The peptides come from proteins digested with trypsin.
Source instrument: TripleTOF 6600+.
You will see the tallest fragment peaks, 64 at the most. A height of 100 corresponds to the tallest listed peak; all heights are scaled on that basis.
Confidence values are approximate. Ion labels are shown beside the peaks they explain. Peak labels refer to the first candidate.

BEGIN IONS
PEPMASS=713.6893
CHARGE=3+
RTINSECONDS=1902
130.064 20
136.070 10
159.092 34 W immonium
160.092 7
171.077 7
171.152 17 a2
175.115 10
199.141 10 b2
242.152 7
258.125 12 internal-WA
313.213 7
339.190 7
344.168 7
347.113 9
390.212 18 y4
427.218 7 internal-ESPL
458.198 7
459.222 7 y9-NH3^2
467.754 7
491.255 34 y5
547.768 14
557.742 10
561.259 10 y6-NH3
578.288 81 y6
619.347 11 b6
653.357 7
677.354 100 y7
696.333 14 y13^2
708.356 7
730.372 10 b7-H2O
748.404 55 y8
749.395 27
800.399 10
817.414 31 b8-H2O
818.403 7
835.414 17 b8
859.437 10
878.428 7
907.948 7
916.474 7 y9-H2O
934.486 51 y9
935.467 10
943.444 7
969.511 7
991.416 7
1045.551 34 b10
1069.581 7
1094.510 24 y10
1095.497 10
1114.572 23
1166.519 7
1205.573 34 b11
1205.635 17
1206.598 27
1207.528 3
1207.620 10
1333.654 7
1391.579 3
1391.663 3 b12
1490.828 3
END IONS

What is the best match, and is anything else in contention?
VVGTYVESPLC[Carbamidomethyl]WAVSTGASR
Match confidence: 0.99

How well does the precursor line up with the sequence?
We calculate m/z 713.6895, so the error is -0.3 ppm.

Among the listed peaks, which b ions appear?
b2, b6, b8, b10, b11 and b12.

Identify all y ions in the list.
y4, y5, y6, y7, y8, y9, y10 and y13.

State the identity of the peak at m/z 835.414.
That peak, m/z 835.414, is b8: the first 8 residues (VVGTYVES), charge 1+.